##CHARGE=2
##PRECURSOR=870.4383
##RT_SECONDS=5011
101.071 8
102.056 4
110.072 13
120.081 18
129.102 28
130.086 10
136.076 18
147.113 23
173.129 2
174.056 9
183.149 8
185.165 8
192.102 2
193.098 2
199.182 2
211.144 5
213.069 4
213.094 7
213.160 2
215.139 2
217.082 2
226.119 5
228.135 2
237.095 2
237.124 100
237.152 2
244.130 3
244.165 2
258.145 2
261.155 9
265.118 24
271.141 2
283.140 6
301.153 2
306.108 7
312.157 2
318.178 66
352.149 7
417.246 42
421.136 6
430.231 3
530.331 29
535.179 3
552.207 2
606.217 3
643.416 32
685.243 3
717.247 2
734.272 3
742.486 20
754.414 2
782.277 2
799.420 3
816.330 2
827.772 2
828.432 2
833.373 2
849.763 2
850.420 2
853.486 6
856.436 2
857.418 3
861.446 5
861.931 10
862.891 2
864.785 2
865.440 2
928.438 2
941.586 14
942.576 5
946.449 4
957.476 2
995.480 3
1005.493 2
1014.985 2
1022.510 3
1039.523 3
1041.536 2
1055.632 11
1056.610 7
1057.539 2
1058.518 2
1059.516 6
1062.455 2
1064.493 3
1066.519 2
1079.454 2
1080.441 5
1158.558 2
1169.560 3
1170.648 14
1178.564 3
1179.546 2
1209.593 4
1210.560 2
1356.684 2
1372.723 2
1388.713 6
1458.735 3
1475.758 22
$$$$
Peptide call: TYSW[Dioxidation]DNAQVLLVGNK - 0.75; alternatively TYSW[Dioxidation]DNAQVILVGNK - 0.15
Peak assignments, taking the likeliest candidate: y(1) (147.11); y(2) (261.16); y(3) (318.18); y(4) (417.25); y(5) (530.33); y(6) (643.42); y(7) (742.49); y(9) (941.59); y(10) (1055.63); y(11) (1170.65); y(12) (1388.71); y(13) (1475.76); b(2) (265.12); b(3) (352.15); b(5) (685.24); b(10) (1210.56); y(1)-H2O (129.10); y(1)-NH3 (130.09); y(2)-NH3 (244.13); y(3)-NH3 (301.15); y(13)-NH3 (1458.74); b(4)-H2O (552.21); b(6)-NH3 (782.28); b(9)-H2O (1079.45); b(9)-NH3 (1080.44); a(2) (237.12); parent-NH3++ (861.93); int(VL-CO) (185.17); int(VL) (213.16); int(QV) (228.14); int(VGN) (271.14); int(SW[Dioxidation]) (306.11); int(SW[Dioxidation]D) (421.14); int(SW[Dioxidation]DN) (535.18); immonium Q (101.07); immonium Y (136.08)

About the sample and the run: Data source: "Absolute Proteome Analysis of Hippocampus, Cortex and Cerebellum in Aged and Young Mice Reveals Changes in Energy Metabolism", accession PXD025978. Species: Mus musculus. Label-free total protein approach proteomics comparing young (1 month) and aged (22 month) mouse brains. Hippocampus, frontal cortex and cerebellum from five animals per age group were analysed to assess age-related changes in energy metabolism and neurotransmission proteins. The sample: strain: C57BL/10J; extract: SDS lysate, MED FASP LysC and trypsin digest. The proteins had been digested by trypsin. Spectra were recorded on Q Exactive HF using HCD fragmentation.